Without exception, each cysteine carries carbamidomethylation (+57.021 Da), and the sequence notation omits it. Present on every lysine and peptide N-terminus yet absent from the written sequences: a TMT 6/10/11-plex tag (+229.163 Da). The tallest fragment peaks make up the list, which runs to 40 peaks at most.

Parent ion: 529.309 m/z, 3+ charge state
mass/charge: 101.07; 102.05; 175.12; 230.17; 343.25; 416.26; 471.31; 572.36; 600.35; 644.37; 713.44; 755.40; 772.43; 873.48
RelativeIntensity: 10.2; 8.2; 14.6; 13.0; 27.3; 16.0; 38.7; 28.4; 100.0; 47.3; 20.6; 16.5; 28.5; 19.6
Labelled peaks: immonium Q 101.07, immonium E 102.05, y1 175.12, cleaved tag 230.17, b1 343.25, y3 416.26, b2 471.31, a3 572.36, b3 600.35, y5 644.37, b4 713.44, y6-NH3 755.40, y6 772.43, y7 873.48
Candidates, best first:
- IQELTQDIQIR	99%
PTMs: only the fixed ones
Chemical formula: C66[13C]4H121N18[15N]O22
Matched intensity: 100%
Cleavages seen: 8 of 10
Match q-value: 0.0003
Source protein: Cilia- and flagella-associated protein 58 central coiled coil domain-containing protein (MGAL_10B051439, A0A8B6DNA9)
Position in protein: 198-208
Protein's organism: Mytilus galloprovincialis
Order not fixed by the main ion series: D7-I8, Q9-I10

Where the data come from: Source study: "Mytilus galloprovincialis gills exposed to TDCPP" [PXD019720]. Sample: Mytilus galloprovincialis. Recorded for this sample: run type: fraction series; material: gills; mixed conditions: control, solvent control (acetone) and TDCPP 10 µg/L at 7 and 28 days; extract: high pH reversed-phase peptide fraction; fraction: fraction 4. Cleavage enzyme: trypsin. Spectrometer: LTQ Orbitrap Elite.